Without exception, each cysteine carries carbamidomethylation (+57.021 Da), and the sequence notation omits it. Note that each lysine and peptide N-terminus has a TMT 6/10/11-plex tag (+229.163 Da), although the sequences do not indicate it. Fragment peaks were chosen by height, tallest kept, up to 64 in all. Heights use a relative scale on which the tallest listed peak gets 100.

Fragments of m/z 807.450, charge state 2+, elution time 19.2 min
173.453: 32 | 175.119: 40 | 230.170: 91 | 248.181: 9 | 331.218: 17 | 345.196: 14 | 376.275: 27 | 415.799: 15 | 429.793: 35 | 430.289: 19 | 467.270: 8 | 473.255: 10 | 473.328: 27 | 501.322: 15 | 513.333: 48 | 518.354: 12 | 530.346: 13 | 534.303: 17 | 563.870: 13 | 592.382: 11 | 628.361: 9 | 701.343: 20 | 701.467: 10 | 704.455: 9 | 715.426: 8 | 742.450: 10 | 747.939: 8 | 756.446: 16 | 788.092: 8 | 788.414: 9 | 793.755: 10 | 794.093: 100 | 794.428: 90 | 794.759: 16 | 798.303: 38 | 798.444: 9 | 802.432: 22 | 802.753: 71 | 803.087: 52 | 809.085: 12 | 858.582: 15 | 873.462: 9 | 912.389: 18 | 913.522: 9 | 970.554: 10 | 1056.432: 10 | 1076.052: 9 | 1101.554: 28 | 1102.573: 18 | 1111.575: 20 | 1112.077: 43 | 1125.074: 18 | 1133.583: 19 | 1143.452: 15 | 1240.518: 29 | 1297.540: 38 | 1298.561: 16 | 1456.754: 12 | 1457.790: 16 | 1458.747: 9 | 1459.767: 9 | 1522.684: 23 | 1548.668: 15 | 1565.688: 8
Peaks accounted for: y_1 at 376.28, y_2 at 513.33, y_3 at 628.36, y_6 at 913.52, b_1 at 345.20, b_3 at 473.26, b_9 at 1101.55, p-H2O++ at 798.44, cleaved tag at 230.17
Peptide call: DGAIDATIDHK (very likely)
Modifications: only the fixed ones; Molecular formula: C64[13C]8H118N16[15N]2O23; Bonds covered: 6 of 10; Measured neutral mass: 1612.885 Da

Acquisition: The sample was sourced from Arabidopsis thaliana. Experimental condition: material: seedling. The proteins had been digested by trypsin. Run on Q Exactive, fragmented with HCD.